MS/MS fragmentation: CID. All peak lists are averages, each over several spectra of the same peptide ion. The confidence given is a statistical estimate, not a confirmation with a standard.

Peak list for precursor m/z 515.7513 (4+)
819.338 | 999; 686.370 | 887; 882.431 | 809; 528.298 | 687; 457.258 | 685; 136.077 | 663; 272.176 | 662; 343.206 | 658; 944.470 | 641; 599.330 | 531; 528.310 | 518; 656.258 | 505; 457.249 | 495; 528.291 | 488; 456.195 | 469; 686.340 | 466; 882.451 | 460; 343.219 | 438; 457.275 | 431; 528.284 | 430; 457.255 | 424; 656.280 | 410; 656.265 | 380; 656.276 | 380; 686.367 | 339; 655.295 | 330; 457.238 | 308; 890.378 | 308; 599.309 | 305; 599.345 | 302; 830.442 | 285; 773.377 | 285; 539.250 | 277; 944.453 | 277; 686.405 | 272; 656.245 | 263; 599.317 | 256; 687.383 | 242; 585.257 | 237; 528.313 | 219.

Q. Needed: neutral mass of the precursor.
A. 2058.976 Da, i.e. (m/z − 1.00728) × 4.

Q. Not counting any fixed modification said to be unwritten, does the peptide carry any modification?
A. Nope.

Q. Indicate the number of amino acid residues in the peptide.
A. Its length is 21 residues.

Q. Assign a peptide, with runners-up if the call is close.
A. ILPWGDEAYAGGGSSAANAPR (confidence 0.99)

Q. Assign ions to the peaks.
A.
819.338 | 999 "?"; 686.370 | 887 "?"; 882.431 | 809 "b(8)"; 528.298 | 687 "?"; 457.258 | 685 "?"; 136.077 | 663 "Imm-Y"; 272.176 | 662 "y(2)"; 343.206 | 658 "y(3)"; 944.470 | 641 "?"; 599.330 | 531 "y(6)"; 528.310 | 518 "?"; 656.258 | 505 "?"; 457.249 | 495 "y(4)"; 528.291 | 488 "y(5)"; 456.195 | 469 "int(PWGD)"; 686.340 | 466 "?"; 882.451 | 460 "?"; 343.219 | 438 "?"; 457.275 | 431 "?"; 528.284 | 430 "?"; 457.255 | 424 "?"; 656.280 | 410 "?"; 656.265 | 380 "int(PWGDEA)"; 656.276 | 380 "?"; 686.367 | 339 "y(7)"; 655.295 | 330 "?"; 457.238 | 308 "?"; 890.378 | 308 "?"; 599.309 | 305 "?"; 599.345 | 302 "?"; 830.442 | 285 "y(9)"; 773.377 | 285 "y(8)"; 539.250 | 277 "?"; 944.453 | 277 "y(11)"; 686.405 | 272 "?"; 656.245 | 263 "?"; 599.317 | 256 "?"; 687.383 | 242 "?"; 585.257 | 237 "?"; 528.313 | 219 "?".

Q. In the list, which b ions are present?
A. b8.

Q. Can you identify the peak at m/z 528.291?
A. At m/z 528.291 the ion is y(5), which denotes the last 5 residues (ANAPR), charge 1+.

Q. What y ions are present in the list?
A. y2, y3, y4, y5, y6, y7, y8, y9 and y11.